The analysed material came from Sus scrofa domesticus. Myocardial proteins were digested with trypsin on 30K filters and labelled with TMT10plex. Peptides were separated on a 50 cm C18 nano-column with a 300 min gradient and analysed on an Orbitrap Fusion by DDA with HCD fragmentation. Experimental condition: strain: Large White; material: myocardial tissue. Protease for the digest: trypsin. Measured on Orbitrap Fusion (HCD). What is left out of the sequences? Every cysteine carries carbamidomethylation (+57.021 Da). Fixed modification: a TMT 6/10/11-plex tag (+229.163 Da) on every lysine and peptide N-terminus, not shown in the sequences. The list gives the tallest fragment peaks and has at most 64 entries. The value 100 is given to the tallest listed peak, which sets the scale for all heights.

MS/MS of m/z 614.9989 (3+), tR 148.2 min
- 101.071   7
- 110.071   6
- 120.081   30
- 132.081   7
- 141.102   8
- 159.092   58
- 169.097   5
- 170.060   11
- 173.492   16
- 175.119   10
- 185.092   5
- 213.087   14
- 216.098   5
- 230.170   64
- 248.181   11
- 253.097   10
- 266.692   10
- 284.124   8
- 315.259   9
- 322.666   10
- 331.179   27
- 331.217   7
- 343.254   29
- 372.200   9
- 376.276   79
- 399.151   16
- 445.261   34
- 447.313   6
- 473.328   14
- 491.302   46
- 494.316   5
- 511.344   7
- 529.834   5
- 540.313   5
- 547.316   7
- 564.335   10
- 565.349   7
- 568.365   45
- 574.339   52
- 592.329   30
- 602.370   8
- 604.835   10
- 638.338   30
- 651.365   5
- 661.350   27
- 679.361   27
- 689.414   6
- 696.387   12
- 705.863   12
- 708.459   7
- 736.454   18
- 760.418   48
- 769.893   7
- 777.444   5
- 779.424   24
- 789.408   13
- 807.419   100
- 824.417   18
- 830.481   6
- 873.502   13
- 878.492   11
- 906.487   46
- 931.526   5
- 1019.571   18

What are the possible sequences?
TNFSQVLWM[+15.9949]DK, 0.99

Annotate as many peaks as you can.
Imm-Q 101.071 | Imm-F 120.081 | Imm-W 159.092 | SQ internal 216.098 | whole tag 230.170 | b1 331.217 | y1 376.276 | b2 445.261 | y2 491.302 | a3 564.335 | y3-64 574.339 | b3 592.329 | y3 638.338 | a4 651.365 | b4-18 661.350 | b4 679.361 | y4-64 760.418 | a5 779.424 | b5-18 789.408 | b5 807.419 | y4 824.417 | y5-64 873.502 | a6 878.492 | b6 906.487 | b7 1019.571